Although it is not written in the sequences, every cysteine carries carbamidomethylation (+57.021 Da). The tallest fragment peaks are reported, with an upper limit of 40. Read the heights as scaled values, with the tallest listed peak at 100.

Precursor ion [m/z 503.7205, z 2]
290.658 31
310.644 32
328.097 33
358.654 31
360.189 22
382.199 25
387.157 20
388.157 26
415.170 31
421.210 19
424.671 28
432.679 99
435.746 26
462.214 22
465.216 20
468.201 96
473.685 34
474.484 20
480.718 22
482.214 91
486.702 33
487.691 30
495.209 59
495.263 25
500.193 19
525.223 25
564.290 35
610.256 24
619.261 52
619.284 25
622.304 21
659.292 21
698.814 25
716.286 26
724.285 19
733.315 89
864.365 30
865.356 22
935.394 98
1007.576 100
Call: AAMNHFCR 0.99
PTMs: only the fixed ones | Calculated monoisotopic mass: 1005.4273 Da | Intensity explained: 46% | Bonds covered: 5 of 7 | Source protein: Periplasmic solute binding protein (Amuc_0053, B2ULB0) | Location: 209-216 | Taxon: Akkermansia muciniphila | Neutral mass: 1005.426 Da | Residues the ladder does not order: F6-R8
Peak assignments:
y5-17(2+) 358.654
b4 388.157
y6(2+) 432.679
y7(2+) 468.201
y3 482.214
precursor-17(2+) 495.209
b5 525.223
y4 619.284
y5-17 716.286
y5 733.315
y6 864.365
y7 935.394

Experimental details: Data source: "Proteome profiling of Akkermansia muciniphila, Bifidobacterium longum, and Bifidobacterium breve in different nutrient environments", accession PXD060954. The sample analysed here came from Akkermansia muciniphila ATCC BAA-835. The sample: strain: ATCC BAA-835; treatment: monoculture; medium: BHI base medium; material: cell pellet; time: 24 h. Enzyme: trypsin. MS instrument: timsTOF Pro.